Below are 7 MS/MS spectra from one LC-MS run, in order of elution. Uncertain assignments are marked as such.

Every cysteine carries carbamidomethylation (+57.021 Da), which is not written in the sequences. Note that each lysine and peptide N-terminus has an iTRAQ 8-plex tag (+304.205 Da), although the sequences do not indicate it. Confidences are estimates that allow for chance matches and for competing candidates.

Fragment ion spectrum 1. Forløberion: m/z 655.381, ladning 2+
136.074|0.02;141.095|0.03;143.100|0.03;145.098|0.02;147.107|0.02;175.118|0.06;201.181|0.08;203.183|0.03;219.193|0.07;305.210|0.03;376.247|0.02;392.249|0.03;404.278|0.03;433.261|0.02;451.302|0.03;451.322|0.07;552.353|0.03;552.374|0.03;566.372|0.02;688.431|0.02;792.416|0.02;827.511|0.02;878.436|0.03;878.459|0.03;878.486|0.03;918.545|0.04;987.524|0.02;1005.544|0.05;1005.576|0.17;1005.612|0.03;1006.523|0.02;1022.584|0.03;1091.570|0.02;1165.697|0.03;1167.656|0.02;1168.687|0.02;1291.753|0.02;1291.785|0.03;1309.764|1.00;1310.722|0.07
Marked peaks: 175.118 is y1+, 305.210 is cleaved tag, 392.249 is b1+, 688.431 is y6+, 792.416 is b5-H2O+, 1022.584 is b7+, 1309.764 is parent+
Putative peptide: STETSLVLR, 90%
Chemical formula: C49[13C]7H100N15[15N]O19 | Theoretical neutral mass: 1308.7556 Da | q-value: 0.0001

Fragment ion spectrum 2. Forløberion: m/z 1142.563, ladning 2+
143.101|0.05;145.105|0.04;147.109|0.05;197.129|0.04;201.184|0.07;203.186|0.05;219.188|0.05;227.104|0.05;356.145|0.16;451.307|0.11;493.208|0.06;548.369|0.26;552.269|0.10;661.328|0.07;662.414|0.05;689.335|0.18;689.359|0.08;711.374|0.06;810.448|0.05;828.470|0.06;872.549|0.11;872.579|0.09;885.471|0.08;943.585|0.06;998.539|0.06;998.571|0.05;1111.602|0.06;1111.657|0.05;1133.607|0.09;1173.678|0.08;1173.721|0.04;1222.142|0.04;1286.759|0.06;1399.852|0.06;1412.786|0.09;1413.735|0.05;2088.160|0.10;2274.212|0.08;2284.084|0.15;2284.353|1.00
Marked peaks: 711.374 is b4-H2O+, 810.448 is b5-H2O+, 828.470 is b5+
Putative peptide: GYGFVQFDSEEAAQK, 60%

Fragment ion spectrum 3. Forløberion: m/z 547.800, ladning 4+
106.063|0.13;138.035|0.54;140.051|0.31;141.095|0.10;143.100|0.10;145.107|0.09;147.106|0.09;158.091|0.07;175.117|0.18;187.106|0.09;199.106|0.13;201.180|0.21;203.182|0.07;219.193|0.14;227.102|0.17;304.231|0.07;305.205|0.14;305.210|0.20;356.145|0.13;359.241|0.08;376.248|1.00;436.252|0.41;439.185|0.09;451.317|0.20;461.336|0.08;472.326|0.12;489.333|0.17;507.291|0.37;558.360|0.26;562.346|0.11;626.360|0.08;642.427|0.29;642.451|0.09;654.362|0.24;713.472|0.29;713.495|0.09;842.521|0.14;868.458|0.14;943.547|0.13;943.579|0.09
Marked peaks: 356.145 is internal PEE, 436.252 is b1+, 451.317 is y1+, 507.291 is b2+, 562.346 is y2-NH3+, 626.360 is a3+, 654.362 is b3+, 868.458 is b5+
Putative peptide: MAFVDVSPEETVQK, 90%
Chemical formula: C83[13C]14H158N22[15N]2O30S | Theoretical neutral mass: 2187.1707 Da | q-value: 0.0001

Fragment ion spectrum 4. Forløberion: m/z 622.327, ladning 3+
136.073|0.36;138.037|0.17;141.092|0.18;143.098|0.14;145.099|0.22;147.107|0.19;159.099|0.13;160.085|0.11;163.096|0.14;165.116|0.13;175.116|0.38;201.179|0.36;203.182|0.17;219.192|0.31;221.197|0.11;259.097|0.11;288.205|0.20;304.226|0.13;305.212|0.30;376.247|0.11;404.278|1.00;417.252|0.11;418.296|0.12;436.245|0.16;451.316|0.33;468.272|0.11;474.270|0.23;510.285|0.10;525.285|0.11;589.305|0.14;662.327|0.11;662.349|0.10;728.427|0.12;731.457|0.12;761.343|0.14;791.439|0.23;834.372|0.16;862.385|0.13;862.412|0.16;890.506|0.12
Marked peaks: 175.116 is y1+, 288.205 is y2+, 305.212 is cleaved tag, 417.252 is y3+, 436.245 is b1+, 474.270 is y4+, 589.305 is y5+, 761.343 is y7+, 791.439 is b5+, 862.385 is y8+, 890.506 is b6+
Putative peptide: MGQIGVLTGDDGEIR, 99%
Chemical formula: C71[13C]7H133N22[15N]O27S | Theoretical neutral mass: 1863.9667 Da | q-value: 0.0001

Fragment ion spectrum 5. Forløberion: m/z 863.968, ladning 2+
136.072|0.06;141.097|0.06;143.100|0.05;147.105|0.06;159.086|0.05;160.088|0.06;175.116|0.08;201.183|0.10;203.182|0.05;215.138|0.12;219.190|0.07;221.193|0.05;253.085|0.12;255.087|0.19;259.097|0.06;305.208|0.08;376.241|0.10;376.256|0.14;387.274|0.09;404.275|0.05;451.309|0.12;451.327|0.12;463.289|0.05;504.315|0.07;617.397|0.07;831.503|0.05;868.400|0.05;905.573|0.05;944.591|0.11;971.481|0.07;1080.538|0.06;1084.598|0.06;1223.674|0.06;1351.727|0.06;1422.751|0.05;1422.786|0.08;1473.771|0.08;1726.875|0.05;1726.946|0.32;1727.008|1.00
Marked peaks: 175.116 is y1+, 376.256 is b1+, 387.274 is y3+, 504.315 is b2+, 617.397 is b3+, 1223.674 is y10+, 1351.727 is y11+, 1422.751 is b10-NH3+
Putative peptide: AQIQAYVFDVIR, 90%
Chemical formula: C73[13C]7H127N20[15N]O21 | Theoretical neutral mass: 1725.9721 Da | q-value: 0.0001 | Taxon: Arachis hypogaea

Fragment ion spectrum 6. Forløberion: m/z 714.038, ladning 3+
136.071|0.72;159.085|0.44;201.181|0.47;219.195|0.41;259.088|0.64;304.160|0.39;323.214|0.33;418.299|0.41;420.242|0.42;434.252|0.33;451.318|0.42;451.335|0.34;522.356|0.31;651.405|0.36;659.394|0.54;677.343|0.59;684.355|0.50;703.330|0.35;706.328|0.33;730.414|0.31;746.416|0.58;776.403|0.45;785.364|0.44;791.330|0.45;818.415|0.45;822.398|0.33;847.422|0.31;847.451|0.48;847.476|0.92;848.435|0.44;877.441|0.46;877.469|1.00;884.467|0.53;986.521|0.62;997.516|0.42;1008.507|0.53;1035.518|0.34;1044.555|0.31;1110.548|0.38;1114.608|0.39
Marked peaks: 420.242 is b1+, 659.394 is y6+, 677.343 is b4+, 746.416 is y7+, 776.403 is b5+, 847.451 is b6+, 877.469 is y8+, 1008.507 is y9+, 1114.608 is b9-H2O+
Putative peptide: DAADVAIATMMSGIQVSR, 90%
Chemical formula: C82[13C]7H154N25[15N]O30S2 | Theoretical neutral mass: 2139.0971 Da | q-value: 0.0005

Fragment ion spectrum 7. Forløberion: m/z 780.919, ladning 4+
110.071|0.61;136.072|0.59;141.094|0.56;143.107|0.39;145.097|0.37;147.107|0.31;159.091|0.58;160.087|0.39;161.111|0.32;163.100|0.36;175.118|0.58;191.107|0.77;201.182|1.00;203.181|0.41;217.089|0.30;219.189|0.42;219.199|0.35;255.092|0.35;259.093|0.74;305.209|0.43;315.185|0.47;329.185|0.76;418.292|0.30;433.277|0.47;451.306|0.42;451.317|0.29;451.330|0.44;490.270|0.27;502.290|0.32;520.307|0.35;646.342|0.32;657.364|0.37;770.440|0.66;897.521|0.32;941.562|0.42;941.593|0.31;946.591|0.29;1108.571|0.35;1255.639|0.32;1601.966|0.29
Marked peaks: 110.071 is immonium H, 329.185 is b3++, 433.277 is b1+, 451.317 is y1+, 502.290 is b2-H2O+, 520.307 is b2+, 646.342 is b9++, 657.364 is b3+, 770.440 is b4+, 946.591 is y5+, 1601.966 is y11+
Putative peptide: QSHLYTAADEVINSLLDLRPEK, 90%
Chemical formula: C124[13C]14H226N36[15N]2O43 | Theoretical neutral mass: 3119.7076 Da | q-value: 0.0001

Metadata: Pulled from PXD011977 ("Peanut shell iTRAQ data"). Organism(s): Arachis hypogaea. Sample conditions: run type: fraction series; material: shell; extract: high-pH reversed-phase peptide fraction; itraq channels: mixed treatment conditions. For digestion, trypsin was used. Spectra were acquired on TripleTOF 5600.